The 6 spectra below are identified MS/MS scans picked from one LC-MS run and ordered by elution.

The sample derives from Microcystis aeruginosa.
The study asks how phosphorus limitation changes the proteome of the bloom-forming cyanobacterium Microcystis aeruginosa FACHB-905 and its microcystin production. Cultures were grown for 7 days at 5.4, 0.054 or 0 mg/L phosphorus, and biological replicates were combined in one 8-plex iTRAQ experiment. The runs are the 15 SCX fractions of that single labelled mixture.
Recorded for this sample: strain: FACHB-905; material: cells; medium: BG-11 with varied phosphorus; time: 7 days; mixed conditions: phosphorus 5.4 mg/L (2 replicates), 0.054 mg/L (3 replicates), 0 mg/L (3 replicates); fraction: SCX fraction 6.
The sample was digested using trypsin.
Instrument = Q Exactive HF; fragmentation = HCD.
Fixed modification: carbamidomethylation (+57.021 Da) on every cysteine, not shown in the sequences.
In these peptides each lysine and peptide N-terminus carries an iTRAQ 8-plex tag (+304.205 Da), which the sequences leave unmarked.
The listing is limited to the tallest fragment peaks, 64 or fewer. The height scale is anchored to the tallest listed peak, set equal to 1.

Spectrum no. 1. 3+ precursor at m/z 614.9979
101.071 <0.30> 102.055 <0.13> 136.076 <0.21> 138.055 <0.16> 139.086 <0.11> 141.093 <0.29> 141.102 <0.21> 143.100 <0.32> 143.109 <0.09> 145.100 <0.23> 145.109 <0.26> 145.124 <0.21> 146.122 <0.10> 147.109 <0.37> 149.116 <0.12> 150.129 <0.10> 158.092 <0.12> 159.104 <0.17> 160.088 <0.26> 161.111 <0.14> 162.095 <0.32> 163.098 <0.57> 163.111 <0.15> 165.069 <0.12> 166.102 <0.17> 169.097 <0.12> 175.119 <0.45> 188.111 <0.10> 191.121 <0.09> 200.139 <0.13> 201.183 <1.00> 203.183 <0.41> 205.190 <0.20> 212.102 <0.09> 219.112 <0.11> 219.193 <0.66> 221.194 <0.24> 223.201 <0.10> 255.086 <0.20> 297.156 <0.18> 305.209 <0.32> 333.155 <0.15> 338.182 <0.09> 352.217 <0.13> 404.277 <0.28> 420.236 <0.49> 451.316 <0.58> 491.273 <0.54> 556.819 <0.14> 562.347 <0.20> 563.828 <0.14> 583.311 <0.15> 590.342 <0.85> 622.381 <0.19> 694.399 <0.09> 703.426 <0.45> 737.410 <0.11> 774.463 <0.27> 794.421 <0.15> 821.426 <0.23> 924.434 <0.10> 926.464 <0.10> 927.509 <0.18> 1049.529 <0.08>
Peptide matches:
1. DAVLAM[Oxidation]QGN[Deamidated]GNK (prob. 0.90)
Explained intensity: 29% | Bonds covered: 9 of 11
What each peak is:
101.071 <0.30> [immonium Q] 102.055 <0.13> [?] 136.076 <0.21> [?] 138.055 <0.16> [?] 139.086 <0.11> [?] 141.093 <0.29> [?] 141.102 <0.21> [?] 143.100 <0.32> [?] 143.109 <0.09> [?] 145.100 <0.23> [?] 145.109 <0.26> [?] 145.124 <0.21> [?] 146.122 <0.10> [?] 147.109 <0.37> [?] 149.116 <0.12> [?] 150.129 <0.10> [?] 158.092 <0.12> [?] 159.104 <0.17> [?] 160.088 <0.26> [?] 161.111 <0.14> [?] 162.095 <0.32> [?] 163.098 <0.57> [?] 163.111 <0.15> [?] 165.069 <0.12> [?] 166.102 <0.17> [?] 169.097 <0.12> [?] 175.119 <0.45> [?] 188.111 <0.10> [?] 191.121 <0.09> [?] 200.139 <0.13> [?] 201.183 <1.00> [?] 203.183 <0.41> [?] 205.190 <0.20> [?] 212.102 <0.09> [?] 219.112 <0.11> [?] 219.193 <0.66> [?] 221.194 <0.24> [?] 223.201 <0.10> [?] 255.086 <0.20> [?] 297.156 <0.18> [?] 305.209 <0.32> [cleaved tag] 333.155 <0.15> [?] 338.182 <0.09> [?] 352.217 <0.13> [?] 404.277 <0.28> [?] 420.236 <0.49> [b1] 451.316 <0.58> [y1] 491.273 <0.54> [b2] 556.819 <0.14> [?] 562.347 <0.20> [a3] 563.828 <0.14> [?] 583.311 <0.15> [?] 590.342 <0.85> [b3] 622.381 <0.19> [y3] 694.399 <0.09> [?] 703.426 <0.45> [b4] 737.410 <0.11> [y4] 774.463 <0.27> [b5] 794.421 <0.15> [y5] 821.426 <0.23> [?] 924.434 <0.10> [?] 926.464 <0.10> [?] 927.509 <0.18> [?] 1049.529 <0.08> [?]

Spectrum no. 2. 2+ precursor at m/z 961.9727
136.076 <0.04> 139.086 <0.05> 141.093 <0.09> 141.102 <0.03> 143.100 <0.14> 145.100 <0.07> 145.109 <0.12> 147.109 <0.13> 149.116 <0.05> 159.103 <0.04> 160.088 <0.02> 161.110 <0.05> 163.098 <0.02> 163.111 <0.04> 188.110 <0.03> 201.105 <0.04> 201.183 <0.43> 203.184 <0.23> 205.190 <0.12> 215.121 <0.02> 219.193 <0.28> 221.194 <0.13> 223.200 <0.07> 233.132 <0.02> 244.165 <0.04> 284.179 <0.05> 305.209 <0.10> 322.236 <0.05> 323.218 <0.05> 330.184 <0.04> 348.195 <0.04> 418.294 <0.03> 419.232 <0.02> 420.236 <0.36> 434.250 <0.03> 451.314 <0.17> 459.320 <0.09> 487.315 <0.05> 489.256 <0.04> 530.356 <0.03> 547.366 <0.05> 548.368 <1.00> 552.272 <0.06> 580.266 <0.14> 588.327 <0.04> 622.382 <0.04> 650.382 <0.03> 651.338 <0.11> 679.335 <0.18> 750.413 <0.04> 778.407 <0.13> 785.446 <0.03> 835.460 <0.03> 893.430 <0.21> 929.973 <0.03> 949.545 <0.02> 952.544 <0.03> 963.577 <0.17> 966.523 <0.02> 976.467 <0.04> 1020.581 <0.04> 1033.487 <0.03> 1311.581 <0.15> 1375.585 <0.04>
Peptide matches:
1. N[Deamidated]CVVDM[Oxidation]GYDPK (prob. 0.99)
Explained intensity: 47% | Bonds covered: 7 of 10 | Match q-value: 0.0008
What each peak is:
136.076 <0.04> [immonium Y] 139.086 <0.05> [?] 141.093 <0.09> [?] 141.102 <0.03> [?] 143.100 <0.14> [?] 145.100 <0.07> [?] 145.109 <0.12> [?] 147.109 <0.13> [?] 149.116 <0.05> [?] 159.103 <0.04> [?] 160.088 <0.02> [?] 161.110 <0.05> [?] 163.098 <0.02> [?] 163.111 <0.04> [?] 188.110 <0.03> [?] 201.105 <0.04> [?] 201.183 <0.43> [?] 203.184 <0.23> [?] 205.190 <0.12> [?] 215.121 <0.02> [?] 219.193 <0.28> [?] 221.194 <0.13> [?] 223.200 <0.07> [?] 233.132 <0.02> [?] 244.165 <0.04> [?] 284.179 <0.05> [?] 305.209 <0.10> [cleaved tag] 322.236 <0.05> [?] 323.218 <0.05> [?] 330.184 <0.04> [?] 348.195 <0.04> [?] 418.294 <0.03> [?] 419.232 <0.02> [?] 420.236 <0.36> [b1] 434.250 <0.03> [?] 451.314 <0.17> [y1] 459.320 <0.09> [?] 487.315 <0.05> [?] 489.256 <0.04> [?] 530.356 <0.03> [y2-18] 547.366 <0.05> [?] 548.368 <1.00> [y2] 552.272 <0.06> [a2] 580.266 <0.14> [b2] 588.327 <0.04> [?] 622.382 <0.04> [?] 650.382 <0.03> [?] 651.338 <0.11> [a3] 679.335 <0.18> [b3] 750.413 <0.04> [a4] 778.407 <0.13> [b4] 785.446 <0.03> [?] 835.460 <0.03> [?] 893.430 <0.21> [b5] 929.973 <0.03> [prec-64^2] 949.545 <0.02> [?] 952.544 <0.03> [?] 963.577 <0.17> [?] 966.523 <0.02> [?] 976.467 <0.04> [b6-64] 1020.581 <0.04> [?] 1033.487 <0.03> [b7-64] 1311.581 <0.15> [b9-64] 1375.585 <0.04> [b9]

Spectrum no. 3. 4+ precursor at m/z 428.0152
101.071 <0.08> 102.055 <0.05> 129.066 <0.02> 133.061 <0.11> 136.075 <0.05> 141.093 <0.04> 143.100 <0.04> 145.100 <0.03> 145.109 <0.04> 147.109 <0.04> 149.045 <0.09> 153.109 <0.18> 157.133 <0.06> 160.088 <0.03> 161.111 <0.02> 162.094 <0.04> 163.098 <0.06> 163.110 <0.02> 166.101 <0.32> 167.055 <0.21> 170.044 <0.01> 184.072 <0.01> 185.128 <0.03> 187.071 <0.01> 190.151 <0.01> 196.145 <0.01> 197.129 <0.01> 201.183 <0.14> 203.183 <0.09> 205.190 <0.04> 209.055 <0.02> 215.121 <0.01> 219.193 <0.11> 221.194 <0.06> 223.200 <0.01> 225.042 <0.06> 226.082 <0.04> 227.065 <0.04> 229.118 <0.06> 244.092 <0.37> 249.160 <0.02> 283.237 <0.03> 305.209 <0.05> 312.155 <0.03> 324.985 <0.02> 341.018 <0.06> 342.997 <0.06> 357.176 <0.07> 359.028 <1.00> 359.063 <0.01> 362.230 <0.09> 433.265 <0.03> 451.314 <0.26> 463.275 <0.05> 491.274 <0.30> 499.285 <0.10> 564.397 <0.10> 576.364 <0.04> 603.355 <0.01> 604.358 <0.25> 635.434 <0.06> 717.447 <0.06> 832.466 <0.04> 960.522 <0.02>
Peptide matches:
1. GELIDQIALK as its M+1 isotope (prob. 0.99)
Explained intensity: 27% | Bonds covered: 8 of 9 | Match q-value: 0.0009
What each peak is:
101.071 <0.08> [immonium Q] 102.055 <0.05> [immonium E] 129.066 <0.02> [?] 133.061 <0.11> [?] 136.075 <0.05> [?] 141.093 <0.04> [?] 143.100 <0.04> [?] 145.100 <0.03> [?] 145.109 <0.04> [?] 147.109 <0.04> [?] 149.045 <0.09> [?] 153.109 <0.18> [?] 157.133 <0.06> [?] 160.088 <0.03> [?] 161.111 <0.02> [?] 162.094 <0.04> [?] 163.098 <0.06> [?] 163.110 <0.02> [?] 166.101 <0.32> [?] 167.055 <0.21> [?] 170.044 <0.01> [?] 184.072 <0.01> [?] 185.128 <0.03> [?] 187.071 <0.01> [?] 190.151 <0.01> [?] 196.145 <0.01> [?] 197.129 <0.01> [?] 201.183 <0.14> [?] 203.183 <0.09> [?] 205.190 <0.04> [?] 209.055 <0.02> [?] 215.121 <0.01> [?] 219.193 <0.11> [?] 221.194 <0.06> [?] 223.200 <0.01> [?] 225.042 <0.06> [?] 226.082 <0.04> [?] 227.065 <0.04> [?] 229.118 <0.06> [?] 244.092 <0.37> [?] 249.160 <0.02> [?] 283.237 <0.03> [?] 305.209 <0.05> [cleaved tag] 312.155 <0.03> [?] 324.985 <0.02> [?] 341.018 <0.06> [?] 342.997 <0.06> [?] 357.176 <0.07> [int. IDQ] 359.028 <1.00> [?] 359.063 <0.01> [?] 362.230 <0.09> [b1] 433.265 <0.03> [?] 451.314 <0.26> [y1] 463.275 <0.05> [a2] 491.274 <0.30> [b2] 499.285 <0.10> [?] 564.397 <0.10> [y2] 576.364 <0.04> [a3] 603.355 <0.01> [?] 604.358 <0.25> [b3] 635.434 <0.06> [y3] 717.447 <0.06> [?] 832.466 <0.04> [b5] 960.522 <0.02> [b6]

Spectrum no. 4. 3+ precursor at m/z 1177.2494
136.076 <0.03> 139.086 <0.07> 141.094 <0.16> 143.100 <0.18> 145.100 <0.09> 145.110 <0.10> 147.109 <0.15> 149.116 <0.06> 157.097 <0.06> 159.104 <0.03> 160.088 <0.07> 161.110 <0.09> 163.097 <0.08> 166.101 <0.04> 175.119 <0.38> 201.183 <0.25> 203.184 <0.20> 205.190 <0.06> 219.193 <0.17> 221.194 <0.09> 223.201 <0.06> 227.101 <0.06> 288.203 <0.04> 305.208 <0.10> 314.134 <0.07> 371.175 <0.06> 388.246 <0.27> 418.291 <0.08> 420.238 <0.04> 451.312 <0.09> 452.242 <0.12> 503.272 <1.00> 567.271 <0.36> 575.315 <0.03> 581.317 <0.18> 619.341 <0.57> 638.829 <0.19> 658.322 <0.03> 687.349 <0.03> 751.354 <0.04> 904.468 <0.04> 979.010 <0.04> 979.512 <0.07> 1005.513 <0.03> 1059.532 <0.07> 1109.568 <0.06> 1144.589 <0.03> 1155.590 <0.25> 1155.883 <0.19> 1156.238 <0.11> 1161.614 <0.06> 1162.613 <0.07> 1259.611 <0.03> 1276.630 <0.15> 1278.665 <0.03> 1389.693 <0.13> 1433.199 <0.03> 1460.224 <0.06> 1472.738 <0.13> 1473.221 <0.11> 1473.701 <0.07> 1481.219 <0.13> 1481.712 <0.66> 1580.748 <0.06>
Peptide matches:
1. M[Oxidation]N[Deamidated]PSPESTFVCPIIIEDDRTGLDTETIR as its M+2 isotope (prob. 0.90)
Explained intensity: 54% | Bonds covered: 11 of 27
What each peak is:
136.076 <0.03> [?] 139.086 <0.07> [?] 141.094 <0.16> [?] 143.100 <0.18> [?] 145.100 <0.09> [?] 145.110 <0.10> [?] 147.109 <0.15> [?] 149.116 <0.06> [?] 157.097 <0.06> [?] 159.104 <0.03> [?] 160.088 <0.07> [?] 161.110 <0.09> [?] 163.097 <0.08> [?] 166.101 <0.04> [?] 175.119 <0.38> [y1] 201.183 <0.25> [?] 203.184 <0.20> [?] 205.190 <0.06> [?] 219.193 <0.17> [?] 221.194 <0.09> [?] 223.201 <0.06> [?] 227.101 <0.06> [int. PE] 288.203 <0.04> [y2] 305.208 <0.10> [?] 314.134 <0.07> [int. SPE] 371.175 <0.06> [int. CPI] 388.246 <0.27> [?] 418.291 <0.08> [?] 420.238 <0.04> [?] 451.312 <0.09> [?] 452.242 <0.12> [b1] 503.272 <1.00> [y9^2] 567.271 <0.36> [b2] 575.315 <0.03> [?] 581.317 <0.18> [y10^2] 619.341 <0.57> [y5] 638.829 <0.19> [y11^2] 658.322 <0.03> [?] 687.349 <0.03> [y12-18^2] 751.354 <0.04> [b4] 904.468 <0.04> [y8] 979.010 <0.04> [y17^2] 979.512 <0.07> [y17^2 13C] 1005.513 <0.03> [y9] 1059.532 <0.07> [?] 1109.568 <0.06> [?] 1144.589 <0.03> [y10-17] 1155.590 <0.25> [?] 1155.883 <0.19> [?] 1156.238 <0.11> [?] 1161.614 <0.06> [y10] 1162.613 <0.07> [y10 13C] 1259.611 <0.03> [y11-17] 1276.630 <0.15> [y11] 1278.665 <0.03> [?] 1389.693 <0.13> [?] 1433.199 <0.03> [?] 1460.224 <0.06> [?] 1472.738 <0.13> [y26-17^2] 1473.221 <0.11> [?] 1473.701 <0.07> [?] 1481.219 <0.13> [y26^2] 1481.712 <0.66> [y26^2 13C] 1580.748 <0.06> [?]

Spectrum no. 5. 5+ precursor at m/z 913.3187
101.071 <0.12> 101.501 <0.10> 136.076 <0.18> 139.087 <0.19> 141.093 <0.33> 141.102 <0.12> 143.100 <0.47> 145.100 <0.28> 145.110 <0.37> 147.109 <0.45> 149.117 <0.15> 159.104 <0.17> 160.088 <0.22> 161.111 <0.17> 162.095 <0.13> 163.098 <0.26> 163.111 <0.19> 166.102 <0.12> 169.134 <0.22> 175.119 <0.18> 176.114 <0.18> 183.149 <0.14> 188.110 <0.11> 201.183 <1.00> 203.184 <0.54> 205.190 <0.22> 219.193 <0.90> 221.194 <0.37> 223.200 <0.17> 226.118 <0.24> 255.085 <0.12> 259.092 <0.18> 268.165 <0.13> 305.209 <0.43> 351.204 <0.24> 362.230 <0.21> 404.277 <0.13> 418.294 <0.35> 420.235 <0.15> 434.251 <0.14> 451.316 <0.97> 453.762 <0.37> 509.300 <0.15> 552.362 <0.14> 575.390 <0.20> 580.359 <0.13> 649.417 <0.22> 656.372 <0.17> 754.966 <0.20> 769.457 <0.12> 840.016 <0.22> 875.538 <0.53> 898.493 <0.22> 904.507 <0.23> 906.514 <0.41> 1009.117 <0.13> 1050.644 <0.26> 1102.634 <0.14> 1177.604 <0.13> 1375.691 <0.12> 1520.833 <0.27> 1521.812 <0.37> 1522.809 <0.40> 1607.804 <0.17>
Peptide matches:
1. IVSIKPFN[Deamidated]GIAPVATVSSASTPQPIAQSSPVPEQTK as its M+2 isotope (prob. 0.90)
Explained intensity: 27% | Bonds covered: 10 of 35
What each peak is:
101.071 <0.12> [immonium Q] 101.501 <0.10> [?] 136.076 <0.18> [?] 139.087 <0.19> [?] 141.093 <0.33> [?] 141.102 <0.12> [?] 143.100 <0.47> [?] 145.100 <0.28> [?] 145.110 <0.37> [?] 147.109 <0.45> [?] 149.117 <0.15> [?] 159.104 <0.17> [?] 160.088 <0.22> [?] 161.111 <0.17> [?] 162.095 <0.13> [?] 163.098 <0.26> [?] 163.111 <0.19> [?] 166.102 <0.12> [?] 169.134 <0.22> [?] 175.119 <0.18> [?] 176.114 <0.18> [?] 183.149 <0.14> [?] 188.110 <0.11> [?] 201.183 <1.00> [?] 203.184 <0.54> [?] 205.190 <0.22> [?] 219.193 <0.90> [?] 221.194 <0.37> [?] 223.200 <0.17> [?] 226.118 <0.24> [?] 255.085 <0.12> [?] 259.092 <0.18> [?] 268.165 <0.13> [int. APV] 305.209 <0.43> [cleaved tag] 351.204 <0.24> [?] 362.230 <0.21> [?] 404.277 <0.13> [?] 418.294 <0.35> [b1] 420.235 <0.15> [?] 434.251 <0.14> [?] 451.316 <0.97> [y1] 453.762 <0.37> [y5^2] 509.300 <0.15> [?] 552.362 <0.14> [y2] 575.390 <0.20> [b5^2] 580.359 <0.13> [?] 649.417 <0.22> [?] 656.372 <0.17> [?] 754.966 <0.20> [b8^2] 769.457 <0.12> [?] 840.016 <0.22> [b10^2] 875.538 <0.53> [b11^2] 898.493 <0.22> [y14-18^2] 904.507 <0.23> [?] 906.514 <0.41> [y5] 1009.117 <0.13> [b14^2] 1050.644 <0.26> [?] 1102.634 <0.14> [y7] 1177.604 <0.13> [?] 1375.691 <0.12> [?] 1520.833 <0.27> [?] 1521.812 <0.37> [?] 1522.809 <0.40> [?] 1607.804 <0.17> [?]

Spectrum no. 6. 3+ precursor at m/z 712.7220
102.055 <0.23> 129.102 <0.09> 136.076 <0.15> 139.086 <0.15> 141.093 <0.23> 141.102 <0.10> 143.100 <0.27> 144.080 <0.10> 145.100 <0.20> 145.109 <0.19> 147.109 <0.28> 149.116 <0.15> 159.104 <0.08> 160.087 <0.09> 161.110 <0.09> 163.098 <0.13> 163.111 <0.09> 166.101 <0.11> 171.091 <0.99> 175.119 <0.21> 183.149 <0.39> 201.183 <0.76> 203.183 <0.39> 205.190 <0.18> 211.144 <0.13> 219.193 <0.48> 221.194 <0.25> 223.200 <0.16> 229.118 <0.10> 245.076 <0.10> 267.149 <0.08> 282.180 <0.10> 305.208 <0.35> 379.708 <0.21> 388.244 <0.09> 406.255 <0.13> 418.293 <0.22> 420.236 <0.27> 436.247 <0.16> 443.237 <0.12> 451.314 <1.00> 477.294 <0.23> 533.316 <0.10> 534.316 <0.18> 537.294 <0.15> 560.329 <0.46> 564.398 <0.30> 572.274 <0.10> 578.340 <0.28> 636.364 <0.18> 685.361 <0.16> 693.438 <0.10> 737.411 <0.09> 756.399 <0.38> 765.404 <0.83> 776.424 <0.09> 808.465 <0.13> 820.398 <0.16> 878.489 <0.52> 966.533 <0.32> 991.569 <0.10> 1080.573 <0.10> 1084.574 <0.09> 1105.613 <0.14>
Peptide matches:
1. MTVELINPIAIEQGM[Oxidation]R as its M+1 isotope (prob. 0.99)
Explained intensity: 26% | Bonds covered: 9 of 15 | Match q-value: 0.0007
What each peak is:
102.055 <0.23> [immonium E] 129.102 <0.09> [?] 136.076 <0.15> [?] 139.086 <0.15> [?] 141.093 <0.23> [?] 141.102 <0.10> [?] 143.100 <0.27> [?] 144.080 <0.10> [?] 145.100 <0.20> [?] 145.109 <0.19> [?] 147.109 <0.28> [?] 149.116 <0.15> [?] 159.104 <0.08> [?] 160.087 <0.09> [?] 161.110 <0.09> [?] 163.098 <0.13> [?] 163.111 <0.09> [?] 166.101 <0.11> [?] 171.091 <0.99> [?] 175.119 <0.21> [y1] 183.149 <0.39> [?] 201.183 <0.76> [?] 203.183 <0.39> [?] 205.190 <0.18> [?] 211.144 <0.13> [?] 219.193 <0.48> [?] 221.194 <0.25> [?] 223.200 <0.16> [?] 229.118 <0.10> [?] 245.076 <0.10> [?] 267.149 <0.08> [?] 282.180 <0.10> [?] 305.208 <0.35> [cleaved tag] 379.708 <0.21> [?] 388.244 <0.09> [?] 406.255 <0.13> [?] 418.293 <0.22> [?] 420.236 <0.27> [?] 436.247 <0.16> [b1] 443.237 <0.12> [?] 451.314 <1.00> [?] 477.294 <0.23> [?] 533.316 <0.10> [?] 534.316 <0.18> [?] 537.294 <0.15> [b2] 560.329 <0.46> [?] 564.398 <0.30> [?] 572.274 <0.10> [y5-64] 578.340 <0.28> [?] 636.364 <0.18> [b3] 685.361 <0.16> [y6-64] 693.438 <0.10> [?] 737.411 <0.09> [a4] 756.399 <0.38> [?] 765.404 <0.83> [b4] 776.424 <0.09> [?] 808.465 <0.13> [?] 820.398 <0.16> [y7] 878.489 <0.52> [b5] 966.533 <0.32> [y9-64] 991.569 <0.10> [b6] 1080.573 <0.10> [y10-64] 1084.574 <0.09> [?] 1105.613 <0.14> [b7]